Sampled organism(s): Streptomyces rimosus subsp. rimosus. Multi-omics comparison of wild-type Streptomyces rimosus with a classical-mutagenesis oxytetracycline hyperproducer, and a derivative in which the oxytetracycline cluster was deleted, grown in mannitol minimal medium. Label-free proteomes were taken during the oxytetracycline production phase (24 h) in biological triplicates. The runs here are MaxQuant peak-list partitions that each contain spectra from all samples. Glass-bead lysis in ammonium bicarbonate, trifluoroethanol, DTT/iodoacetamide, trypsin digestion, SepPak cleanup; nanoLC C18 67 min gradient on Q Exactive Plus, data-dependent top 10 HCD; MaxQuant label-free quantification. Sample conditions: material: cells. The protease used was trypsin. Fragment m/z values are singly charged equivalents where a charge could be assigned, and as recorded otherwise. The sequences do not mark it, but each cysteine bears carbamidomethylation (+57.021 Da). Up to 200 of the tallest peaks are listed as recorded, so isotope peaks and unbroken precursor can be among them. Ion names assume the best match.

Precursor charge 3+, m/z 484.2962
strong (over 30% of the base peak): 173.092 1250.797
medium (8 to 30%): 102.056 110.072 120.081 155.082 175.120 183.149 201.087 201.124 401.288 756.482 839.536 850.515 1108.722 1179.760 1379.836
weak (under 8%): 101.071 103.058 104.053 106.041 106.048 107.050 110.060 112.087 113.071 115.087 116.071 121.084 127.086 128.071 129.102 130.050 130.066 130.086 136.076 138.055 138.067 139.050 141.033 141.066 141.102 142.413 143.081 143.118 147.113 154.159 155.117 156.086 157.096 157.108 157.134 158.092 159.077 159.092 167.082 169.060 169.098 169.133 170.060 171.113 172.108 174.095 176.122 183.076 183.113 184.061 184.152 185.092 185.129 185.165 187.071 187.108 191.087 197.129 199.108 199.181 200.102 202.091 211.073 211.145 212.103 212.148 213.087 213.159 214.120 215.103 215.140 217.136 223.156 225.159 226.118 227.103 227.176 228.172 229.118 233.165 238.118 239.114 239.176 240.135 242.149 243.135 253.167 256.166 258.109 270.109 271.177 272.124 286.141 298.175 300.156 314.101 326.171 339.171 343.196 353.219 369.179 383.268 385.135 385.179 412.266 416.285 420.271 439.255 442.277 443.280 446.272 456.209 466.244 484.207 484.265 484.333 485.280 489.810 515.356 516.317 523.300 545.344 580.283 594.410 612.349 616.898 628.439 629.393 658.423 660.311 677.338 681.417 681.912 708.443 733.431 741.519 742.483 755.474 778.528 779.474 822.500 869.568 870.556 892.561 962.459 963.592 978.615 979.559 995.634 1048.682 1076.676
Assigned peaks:
| m/z | ion |
|---|---|
| 175.12 | y1 |
| 401.29 | y3 |
| 516.32 | y4 |
| 629.39 | y5 |
| 742.48 | y6 |
| 839.54 | y7 |
| 420.27 | y7^2 |
| 995.63 | y8 |
| 1108.72 | y9 |
| 1179.76 | y10 |
| 1250.80 | y11 |
| 1379.84 | y12 |
| 201.09 | b2 |
| 272.12 | b3 |
| 612.35 | b6 |
| 157.11 | y1-H2O |
| 158.09 | y1-NH3 |
| 271.18 | y2-NH3 |
| 978.62 | y8-NH3 |
| 489.81 | y8-NH3^2 |
| 616.90 | y11-H2O^2 |
| 681.42 | y12-H2O^2 |
| 183.08 | b2-H2O |
| 173.09 | a2 |
| 115.09 | internal AA-CO |
| 143.08 | internal AA |
| 157.13 | internal AL-CO |
| 183.15 | internal PL-CO |
| 185.13 | internal AL |
| 199.18 | internal LL-CO |
| 201.12 | internal LD-CO |
| 211.15 | internal PL |
| 227.18 | internal LL |
| 229.12 | internal LD |
| 256.17 | internal AAL |
| 412.27 | internal AALR |
| 439.26 | internal PLLD |
| 102.06 | immonium E |
| 112.09 | immonium R-NH3 |
| 103.06 | immonium E iso1 |
| 174.10 | a2 iso1 |
| 176.12 | y1 iso1 |
| 184.15 | internal PL-CO iso1 |
| 202.09 | b2 iso1 |
| 212.15 | internal PL iso1 |
| 681.91 | y12-H2O^2 iso1 |
Peptide call: AEAALRPLLDLLR (prob. 0.99)
Elemental formula: C65H115N19O18 | Matched intensity: 63% | Cleavages seen: 11 of 12 | Observed mass: 1449.867 Da